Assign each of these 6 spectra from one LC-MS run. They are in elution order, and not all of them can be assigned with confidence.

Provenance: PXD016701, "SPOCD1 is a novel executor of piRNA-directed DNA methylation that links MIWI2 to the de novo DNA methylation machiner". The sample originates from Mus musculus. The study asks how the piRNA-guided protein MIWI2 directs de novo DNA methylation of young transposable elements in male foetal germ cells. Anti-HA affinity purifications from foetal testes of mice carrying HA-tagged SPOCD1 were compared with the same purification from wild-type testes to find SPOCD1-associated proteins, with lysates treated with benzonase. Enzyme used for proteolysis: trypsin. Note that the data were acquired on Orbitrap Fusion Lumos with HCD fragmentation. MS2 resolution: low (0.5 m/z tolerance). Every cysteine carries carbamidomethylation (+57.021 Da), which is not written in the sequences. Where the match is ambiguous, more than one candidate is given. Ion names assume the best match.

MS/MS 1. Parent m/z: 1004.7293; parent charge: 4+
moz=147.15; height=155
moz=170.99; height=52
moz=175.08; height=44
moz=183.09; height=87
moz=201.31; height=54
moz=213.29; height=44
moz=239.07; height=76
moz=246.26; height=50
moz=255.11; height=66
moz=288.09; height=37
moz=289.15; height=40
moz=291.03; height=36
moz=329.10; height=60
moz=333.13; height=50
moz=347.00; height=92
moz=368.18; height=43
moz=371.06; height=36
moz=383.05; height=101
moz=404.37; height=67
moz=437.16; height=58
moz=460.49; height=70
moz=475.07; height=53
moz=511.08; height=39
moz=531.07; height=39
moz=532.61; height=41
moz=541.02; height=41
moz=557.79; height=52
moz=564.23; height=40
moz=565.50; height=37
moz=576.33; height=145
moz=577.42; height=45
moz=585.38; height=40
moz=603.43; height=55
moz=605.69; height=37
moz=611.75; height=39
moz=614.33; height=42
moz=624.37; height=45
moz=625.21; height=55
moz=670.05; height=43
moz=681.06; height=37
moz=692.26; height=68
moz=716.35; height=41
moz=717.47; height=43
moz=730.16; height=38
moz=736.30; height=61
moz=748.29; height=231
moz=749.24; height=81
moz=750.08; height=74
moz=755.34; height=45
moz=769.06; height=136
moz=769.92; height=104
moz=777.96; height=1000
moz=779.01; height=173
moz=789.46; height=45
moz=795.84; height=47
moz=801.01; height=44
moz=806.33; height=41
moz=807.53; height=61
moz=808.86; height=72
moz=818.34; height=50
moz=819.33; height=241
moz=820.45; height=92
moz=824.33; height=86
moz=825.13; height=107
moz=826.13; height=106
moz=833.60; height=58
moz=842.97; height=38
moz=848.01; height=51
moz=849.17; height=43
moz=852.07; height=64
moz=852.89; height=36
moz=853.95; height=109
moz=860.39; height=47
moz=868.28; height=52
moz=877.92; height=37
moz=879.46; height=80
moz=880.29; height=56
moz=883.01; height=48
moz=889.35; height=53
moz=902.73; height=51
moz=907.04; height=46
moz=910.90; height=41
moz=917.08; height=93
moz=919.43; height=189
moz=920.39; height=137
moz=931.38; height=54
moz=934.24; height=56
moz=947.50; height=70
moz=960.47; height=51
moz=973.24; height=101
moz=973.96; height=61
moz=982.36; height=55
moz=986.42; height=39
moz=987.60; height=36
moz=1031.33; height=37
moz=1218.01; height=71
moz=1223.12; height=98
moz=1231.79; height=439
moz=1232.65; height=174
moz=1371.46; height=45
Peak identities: y1 at 175.08; y2 at 246.26; y3 at 333.13; y5 at 475.07; y6 at 576.33; y8 at 748.29; y9 at 819.33; y10 at 947.50; y16 2+ at 777.96; b7 at 931.38; b14 2+ at 824.33; b16 2+ at 917.08; b22 2+ at 1231.79; b23 3+ at 853.95; y6 iso1 at 577.42; y8 iso1 at 749.24; y9 iso1 at 820.45
ID: FREIQQELSSGRSEGQLN(deam)GETNPPIEGNQAGDTAASAR 0.70 or FREIQQELSSGRSEGQLNGETN(deam)PPIEGNQAGDTAASAR 0.15
The fragments leave the site open.
Neutral mass: 4014.888 Da

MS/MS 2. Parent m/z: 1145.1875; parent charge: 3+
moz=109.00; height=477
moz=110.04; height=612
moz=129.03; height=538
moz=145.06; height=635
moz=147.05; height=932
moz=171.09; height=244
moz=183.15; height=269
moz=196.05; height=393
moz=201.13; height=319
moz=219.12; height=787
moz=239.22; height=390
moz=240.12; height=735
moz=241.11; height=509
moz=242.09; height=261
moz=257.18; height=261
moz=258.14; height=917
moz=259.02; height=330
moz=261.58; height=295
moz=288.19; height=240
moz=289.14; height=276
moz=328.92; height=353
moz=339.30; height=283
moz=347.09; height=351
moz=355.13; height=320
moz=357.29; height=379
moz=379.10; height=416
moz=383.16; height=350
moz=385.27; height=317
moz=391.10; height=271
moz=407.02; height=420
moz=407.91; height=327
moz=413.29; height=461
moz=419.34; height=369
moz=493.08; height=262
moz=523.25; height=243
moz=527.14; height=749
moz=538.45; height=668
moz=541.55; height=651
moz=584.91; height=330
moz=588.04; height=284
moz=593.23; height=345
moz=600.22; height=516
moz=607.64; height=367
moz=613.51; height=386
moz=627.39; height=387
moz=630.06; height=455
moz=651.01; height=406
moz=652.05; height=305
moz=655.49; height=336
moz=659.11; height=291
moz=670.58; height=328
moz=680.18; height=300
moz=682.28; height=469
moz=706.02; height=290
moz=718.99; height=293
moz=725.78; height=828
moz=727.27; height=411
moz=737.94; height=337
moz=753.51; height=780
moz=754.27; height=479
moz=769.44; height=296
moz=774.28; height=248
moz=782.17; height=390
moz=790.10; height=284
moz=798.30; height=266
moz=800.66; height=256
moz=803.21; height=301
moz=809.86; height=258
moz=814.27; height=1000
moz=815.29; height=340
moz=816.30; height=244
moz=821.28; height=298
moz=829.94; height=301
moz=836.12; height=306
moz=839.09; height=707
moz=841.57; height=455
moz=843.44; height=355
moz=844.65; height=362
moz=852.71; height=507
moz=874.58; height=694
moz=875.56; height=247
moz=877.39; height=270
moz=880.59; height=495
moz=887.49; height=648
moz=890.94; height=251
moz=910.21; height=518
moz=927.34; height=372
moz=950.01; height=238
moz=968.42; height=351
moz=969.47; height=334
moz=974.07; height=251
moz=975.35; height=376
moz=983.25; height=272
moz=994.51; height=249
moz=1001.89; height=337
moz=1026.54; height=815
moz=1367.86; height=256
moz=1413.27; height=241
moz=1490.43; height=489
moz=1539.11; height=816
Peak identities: y9 at 887.49; y16 2+ at 814.27; y27 2+ at 1367.86; y29 2+ at 1490.43; y30 2+ at 1539.11; b2 at 258.14; b3 at 357.29; b7 at 769.44; b3-H2O at 339.30; a5 at 523.25; imm. H at 110.04
ID: EQVPPFAQGTGMPAEEHPEAAENQGAEAAANQR selected as M+1 0.70
Neutral mass: 3432.541 Da (M+1 peak)

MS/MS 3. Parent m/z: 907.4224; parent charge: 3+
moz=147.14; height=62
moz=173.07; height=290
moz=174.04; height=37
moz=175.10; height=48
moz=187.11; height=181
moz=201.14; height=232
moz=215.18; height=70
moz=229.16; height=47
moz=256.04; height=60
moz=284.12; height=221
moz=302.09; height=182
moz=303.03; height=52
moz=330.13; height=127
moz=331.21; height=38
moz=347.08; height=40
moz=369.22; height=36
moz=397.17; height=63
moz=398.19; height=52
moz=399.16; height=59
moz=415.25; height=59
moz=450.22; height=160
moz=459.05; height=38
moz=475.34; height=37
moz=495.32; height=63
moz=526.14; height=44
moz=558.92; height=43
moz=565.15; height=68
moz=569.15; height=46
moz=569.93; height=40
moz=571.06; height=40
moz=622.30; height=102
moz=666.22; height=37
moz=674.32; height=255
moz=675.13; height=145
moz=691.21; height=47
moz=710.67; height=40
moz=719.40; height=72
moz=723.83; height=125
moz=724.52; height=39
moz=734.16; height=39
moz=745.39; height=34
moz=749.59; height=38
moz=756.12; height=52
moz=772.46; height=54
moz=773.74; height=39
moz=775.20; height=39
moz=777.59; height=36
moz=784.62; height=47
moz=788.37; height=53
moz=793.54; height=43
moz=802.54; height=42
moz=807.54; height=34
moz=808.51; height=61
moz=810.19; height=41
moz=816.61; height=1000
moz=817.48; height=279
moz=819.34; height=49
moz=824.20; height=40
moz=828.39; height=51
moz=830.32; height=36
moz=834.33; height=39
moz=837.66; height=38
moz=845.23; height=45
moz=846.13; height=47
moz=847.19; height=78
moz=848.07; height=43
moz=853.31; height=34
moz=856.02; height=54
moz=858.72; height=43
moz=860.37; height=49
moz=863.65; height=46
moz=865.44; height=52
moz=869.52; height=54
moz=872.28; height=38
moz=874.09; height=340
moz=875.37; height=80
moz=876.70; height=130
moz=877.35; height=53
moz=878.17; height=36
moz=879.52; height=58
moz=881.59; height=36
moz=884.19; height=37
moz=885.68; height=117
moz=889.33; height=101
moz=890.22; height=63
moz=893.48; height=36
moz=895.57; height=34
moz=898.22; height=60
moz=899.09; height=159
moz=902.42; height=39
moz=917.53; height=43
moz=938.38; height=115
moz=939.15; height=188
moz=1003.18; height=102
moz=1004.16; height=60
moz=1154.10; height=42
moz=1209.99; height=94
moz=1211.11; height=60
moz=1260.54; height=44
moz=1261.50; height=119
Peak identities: y4 at 450.22; y5 at 565.15; y12 2+ at 674.32; y13 2+ at 723.83; y15 2+ at 816.61; y16 2+ at 874.09; y17 2+ at 938.38; y18 2+ at 1003.18; y22 2+ at 1209.99; b2 at 201.14; b3 at 302.09; b4 at 415.25; b3-H2O at 284.12; a2 at 173.07
ID: SLTLDGEEEN(deam)GQVPLREASEDTSSR 0.85 or SLTLDGEEENGQ(deam)VPLREASEDTSSR 0.05
The fragments leave the site open.
Modifications: deamidation on N10
Chemical formula: C109H178N32O49
Calculated monoisotopic mass: 2719.2420 Da
Precursor error: +1.2 ppm
Neutral mass: 2719.245 Da
Stretches of unproven order: S1-L2, D5-E7, G11-Q12, P14-E20, T22-R25

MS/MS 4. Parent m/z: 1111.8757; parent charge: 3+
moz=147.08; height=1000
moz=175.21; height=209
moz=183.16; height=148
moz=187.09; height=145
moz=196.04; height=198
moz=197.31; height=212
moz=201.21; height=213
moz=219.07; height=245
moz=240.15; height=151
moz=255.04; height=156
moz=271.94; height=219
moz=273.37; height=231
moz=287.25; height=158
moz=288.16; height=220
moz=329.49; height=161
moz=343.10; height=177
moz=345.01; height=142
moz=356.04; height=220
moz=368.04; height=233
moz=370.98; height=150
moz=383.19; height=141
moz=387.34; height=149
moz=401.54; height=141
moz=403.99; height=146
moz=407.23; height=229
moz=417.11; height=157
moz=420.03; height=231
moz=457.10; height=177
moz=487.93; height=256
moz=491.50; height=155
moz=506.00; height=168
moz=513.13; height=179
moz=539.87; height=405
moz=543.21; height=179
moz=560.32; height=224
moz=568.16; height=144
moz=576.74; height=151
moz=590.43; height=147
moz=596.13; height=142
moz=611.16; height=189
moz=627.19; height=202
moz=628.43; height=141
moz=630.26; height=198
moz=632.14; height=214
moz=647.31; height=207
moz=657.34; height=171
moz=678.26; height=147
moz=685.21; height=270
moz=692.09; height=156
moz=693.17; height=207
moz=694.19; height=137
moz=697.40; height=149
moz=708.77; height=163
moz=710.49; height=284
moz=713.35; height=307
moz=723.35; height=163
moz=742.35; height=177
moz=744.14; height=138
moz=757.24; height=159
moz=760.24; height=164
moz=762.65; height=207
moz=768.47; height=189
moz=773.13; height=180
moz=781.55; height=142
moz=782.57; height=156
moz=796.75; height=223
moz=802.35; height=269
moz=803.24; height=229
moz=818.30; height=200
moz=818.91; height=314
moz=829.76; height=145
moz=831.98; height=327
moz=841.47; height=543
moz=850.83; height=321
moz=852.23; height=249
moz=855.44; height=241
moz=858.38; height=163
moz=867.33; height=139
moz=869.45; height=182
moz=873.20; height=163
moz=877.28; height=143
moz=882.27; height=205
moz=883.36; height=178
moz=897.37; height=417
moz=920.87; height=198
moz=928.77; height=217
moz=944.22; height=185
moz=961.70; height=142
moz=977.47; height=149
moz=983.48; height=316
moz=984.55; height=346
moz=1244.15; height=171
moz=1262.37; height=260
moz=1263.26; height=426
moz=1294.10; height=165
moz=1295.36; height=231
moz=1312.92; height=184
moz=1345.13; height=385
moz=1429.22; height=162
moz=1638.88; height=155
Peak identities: y1 at 175.21; y2 at 288.16; y3 at 417.11; y5 at 693.17; y12 2+ at 710.49; y19 3+ at 678.26; y24 2+ at 1244.15; b5 at 403.99; b8 at 647.31; b23-H2O 2+ at 984.55
ID: SGASTATAVTDVPSGNLAGAGEAGKLEEVM(ox)Q(deam)ELR 0.25 or SGASTATAVTDVPSGN(deam)LAGAGEAGKLEEVM(ox)QELR 0.10
The fragments leave the site open.
Neutral mass: 3332.605 Da

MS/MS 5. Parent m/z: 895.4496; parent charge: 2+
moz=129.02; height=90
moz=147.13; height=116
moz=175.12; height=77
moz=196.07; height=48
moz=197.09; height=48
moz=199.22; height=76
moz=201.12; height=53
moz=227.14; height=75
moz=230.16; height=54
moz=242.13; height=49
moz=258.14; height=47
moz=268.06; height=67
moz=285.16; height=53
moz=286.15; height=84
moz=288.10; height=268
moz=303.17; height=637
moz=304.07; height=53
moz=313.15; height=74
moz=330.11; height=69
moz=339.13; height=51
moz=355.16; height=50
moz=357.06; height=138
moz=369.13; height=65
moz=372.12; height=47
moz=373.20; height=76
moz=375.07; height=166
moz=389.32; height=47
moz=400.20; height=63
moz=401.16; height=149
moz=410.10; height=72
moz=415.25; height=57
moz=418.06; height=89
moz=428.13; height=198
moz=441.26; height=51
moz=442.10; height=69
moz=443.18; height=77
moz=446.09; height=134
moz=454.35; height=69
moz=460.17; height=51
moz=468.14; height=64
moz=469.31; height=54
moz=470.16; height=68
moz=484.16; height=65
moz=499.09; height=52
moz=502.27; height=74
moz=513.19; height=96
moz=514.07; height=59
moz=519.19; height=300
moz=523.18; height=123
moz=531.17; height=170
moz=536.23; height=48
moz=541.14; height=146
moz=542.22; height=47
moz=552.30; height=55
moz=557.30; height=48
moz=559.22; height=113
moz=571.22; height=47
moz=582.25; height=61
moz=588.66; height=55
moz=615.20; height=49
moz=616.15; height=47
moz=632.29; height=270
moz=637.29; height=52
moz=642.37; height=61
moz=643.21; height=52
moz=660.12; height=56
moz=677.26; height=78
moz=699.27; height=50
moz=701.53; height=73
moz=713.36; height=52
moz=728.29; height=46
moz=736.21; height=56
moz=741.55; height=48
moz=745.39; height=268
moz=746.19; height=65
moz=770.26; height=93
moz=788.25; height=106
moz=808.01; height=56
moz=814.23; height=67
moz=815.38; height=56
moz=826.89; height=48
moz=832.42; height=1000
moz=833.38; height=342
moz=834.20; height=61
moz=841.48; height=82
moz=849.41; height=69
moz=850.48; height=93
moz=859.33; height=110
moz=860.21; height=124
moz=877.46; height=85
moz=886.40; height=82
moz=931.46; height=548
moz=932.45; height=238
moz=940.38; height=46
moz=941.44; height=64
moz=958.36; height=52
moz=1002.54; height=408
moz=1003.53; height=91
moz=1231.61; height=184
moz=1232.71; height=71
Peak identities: y1 at 175.12; y2 at 303.17; y4 at 519.19; y5 at 632.29; y6 at 745.39; y7 at 832.42; y8 at 931.46; y9 at 1002.54; y11 at 1231.61; y16 2+ at 860.21; b5 at 446.09; b6 at 559.22; b8 at 788.25; b9 at 859.33; b10 at 958.36; y2-H2O at 285.16; y2-NH3 at 286.15; y3-H2O at 400.20; y3-NH3 at 401.16; b4-H2O at 313.15; b5-H2O at 428.13; b6-H2O at 541.14; b8-H2O at 770.26; b10-H2O at 940.38; b10-NH3 at 941.44; a6 at 531.17; y3 or a5 at 418.06; precursor-H2O 2+ at 886.40; y7 iso1 at 833.38; y8 iso1 at 932.45; y9 iso1 at 1003.53; y11 iso1 at 1232.71
ID: ASN(deam)GDITQAVSLLTDQR 0.90
Modifications: deamidation on N3
Chemical formula: C73H124N22O30
Calculated monoisotopic mass: 1788.8854 Da
Precursor error: -0.4 ppm
Neutral mass: 1788.885 Da
Stretches of unproven order: S2-D5, T7-Q8, T14-D15

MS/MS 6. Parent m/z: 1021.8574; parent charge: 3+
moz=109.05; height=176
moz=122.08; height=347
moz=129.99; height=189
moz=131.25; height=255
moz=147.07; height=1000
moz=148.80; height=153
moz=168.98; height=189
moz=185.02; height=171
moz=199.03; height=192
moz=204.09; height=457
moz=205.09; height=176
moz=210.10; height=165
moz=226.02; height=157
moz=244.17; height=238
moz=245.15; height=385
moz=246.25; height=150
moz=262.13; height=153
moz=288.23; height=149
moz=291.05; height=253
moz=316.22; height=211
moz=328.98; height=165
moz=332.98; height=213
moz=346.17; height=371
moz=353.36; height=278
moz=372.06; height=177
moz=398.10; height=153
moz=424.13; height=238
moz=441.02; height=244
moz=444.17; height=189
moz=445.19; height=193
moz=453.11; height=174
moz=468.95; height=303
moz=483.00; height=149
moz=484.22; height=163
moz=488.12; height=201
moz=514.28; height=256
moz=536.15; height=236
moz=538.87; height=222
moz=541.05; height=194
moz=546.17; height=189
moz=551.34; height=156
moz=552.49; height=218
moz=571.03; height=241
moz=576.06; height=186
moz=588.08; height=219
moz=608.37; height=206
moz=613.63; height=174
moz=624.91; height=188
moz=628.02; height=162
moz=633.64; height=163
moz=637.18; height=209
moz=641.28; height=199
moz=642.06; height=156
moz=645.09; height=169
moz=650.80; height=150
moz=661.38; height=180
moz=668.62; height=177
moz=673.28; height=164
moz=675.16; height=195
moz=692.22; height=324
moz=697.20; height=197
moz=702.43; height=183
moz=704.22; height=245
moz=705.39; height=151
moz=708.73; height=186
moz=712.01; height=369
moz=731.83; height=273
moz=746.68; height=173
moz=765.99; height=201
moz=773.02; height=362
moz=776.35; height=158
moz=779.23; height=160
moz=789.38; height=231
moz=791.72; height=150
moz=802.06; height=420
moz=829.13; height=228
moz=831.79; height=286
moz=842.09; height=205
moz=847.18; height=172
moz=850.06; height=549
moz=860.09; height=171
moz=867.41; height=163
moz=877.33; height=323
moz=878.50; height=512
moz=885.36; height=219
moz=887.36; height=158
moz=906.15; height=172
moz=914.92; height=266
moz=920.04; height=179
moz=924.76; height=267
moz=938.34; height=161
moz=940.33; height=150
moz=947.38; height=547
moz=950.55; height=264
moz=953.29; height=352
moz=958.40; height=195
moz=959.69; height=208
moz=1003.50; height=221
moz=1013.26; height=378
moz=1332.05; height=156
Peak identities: y1 at 147.07; y2 at 204.09; y5 at 546.17; y18 2+ at 953.29; b4 at 332.98; b9 at 877.33; y6 or y12 2+ at 675.16
ID: SGTSTPFAQPSPAAPGM(ox)LVVTNFLEKVDGK selected as M+1 0.30
Neutral mass: 3062.550 Da (M+1 peak)